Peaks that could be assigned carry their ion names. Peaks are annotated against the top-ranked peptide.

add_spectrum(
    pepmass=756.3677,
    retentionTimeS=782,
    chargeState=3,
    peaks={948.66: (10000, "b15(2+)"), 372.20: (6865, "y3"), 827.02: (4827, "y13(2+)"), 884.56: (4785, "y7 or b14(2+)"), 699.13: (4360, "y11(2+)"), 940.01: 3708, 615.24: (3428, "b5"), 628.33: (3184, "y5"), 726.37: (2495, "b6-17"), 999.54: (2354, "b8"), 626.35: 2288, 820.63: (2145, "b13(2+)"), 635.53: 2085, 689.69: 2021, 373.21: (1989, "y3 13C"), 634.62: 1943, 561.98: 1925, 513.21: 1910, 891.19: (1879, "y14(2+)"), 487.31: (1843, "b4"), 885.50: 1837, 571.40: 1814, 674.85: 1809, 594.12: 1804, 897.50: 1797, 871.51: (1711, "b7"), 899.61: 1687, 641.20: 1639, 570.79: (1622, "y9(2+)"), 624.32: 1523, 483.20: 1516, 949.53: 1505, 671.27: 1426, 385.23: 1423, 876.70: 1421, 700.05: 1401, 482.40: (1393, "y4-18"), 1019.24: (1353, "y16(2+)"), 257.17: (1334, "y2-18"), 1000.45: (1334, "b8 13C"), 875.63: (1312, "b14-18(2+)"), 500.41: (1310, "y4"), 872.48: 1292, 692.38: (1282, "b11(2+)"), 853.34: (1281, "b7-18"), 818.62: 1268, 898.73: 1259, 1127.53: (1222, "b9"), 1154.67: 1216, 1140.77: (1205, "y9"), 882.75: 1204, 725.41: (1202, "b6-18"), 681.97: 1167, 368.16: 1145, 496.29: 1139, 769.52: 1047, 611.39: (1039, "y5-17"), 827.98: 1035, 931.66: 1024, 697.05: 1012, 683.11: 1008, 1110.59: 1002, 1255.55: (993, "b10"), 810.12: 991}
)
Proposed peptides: {"TEQQQQQQQQQQQQQPQK": "90%"}
Elemental formula: C90H147N33O36 | Precursor mass error: +5.6 ppm | Explained intensity: 56% | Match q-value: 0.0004 | Source protein: Uncharacterized protein (mhp493, Q600G2) | Observed mass: 2266.081 Da | Order not shown by the fragments: T1-E2, P16-K18

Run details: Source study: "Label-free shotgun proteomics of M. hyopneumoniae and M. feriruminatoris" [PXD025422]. Organisms in this study: Mesomycoplasma hyopneumoniae 232 and Mycoplasma feriruminatoris. Sample details: strain: 232; material: cells; medium: Hayflick medium without glucose with 0.5% sodium pyruvate; time: 48 h growth. The sample was digested using trypsin. The fragmentation method was CID, and the measurements were made on LTQ Orbitrap Velos. Low-resolution MS/MS; allow 0.5 m/z on fragment masses.